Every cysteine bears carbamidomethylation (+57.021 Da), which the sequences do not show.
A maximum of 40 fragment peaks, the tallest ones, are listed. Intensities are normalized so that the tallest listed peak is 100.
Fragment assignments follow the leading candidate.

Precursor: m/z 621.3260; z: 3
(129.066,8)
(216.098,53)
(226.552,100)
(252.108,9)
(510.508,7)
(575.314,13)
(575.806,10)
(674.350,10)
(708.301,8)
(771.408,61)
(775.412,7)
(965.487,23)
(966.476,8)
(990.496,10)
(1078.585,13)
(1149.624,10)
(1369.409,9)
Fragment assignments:
674.35  y7
771.41  y8 +P
965.49  y10 +GH
1078.59  y11 +L
1149.62  y12 +A
575.31  y12++
216.10  b2 +TN
129.07  internal-GA
Candidates: {"TNVNGGGIALGHPIGASGNR": "90%"}
Formula: C77H128N28O26; Monoisotopic mass: 1860.9555 Da; Precursor mass error: +0.4 ppm; Share of listed intensity explained: 53%; Precursor neutral mass: 1860.956 Da; Residues the ladder does not order: T1-N2, V3-I8, G11-H12, I14-R20

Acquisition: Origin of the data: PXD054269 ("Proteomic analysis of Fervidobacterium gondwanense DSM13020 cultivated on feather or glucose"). Sample source (organism): Fervidobacterium gondwanense DSM 13020. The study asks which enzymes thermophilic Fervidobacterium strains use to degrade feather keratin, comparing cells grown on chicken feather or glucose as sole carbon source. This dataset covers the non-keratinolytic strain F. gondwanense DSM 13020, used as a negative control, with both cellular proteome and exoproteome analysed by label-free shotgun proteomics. The proteins underwent trypsin digestion. The peptides were measured on Orbitrap Exploris 480.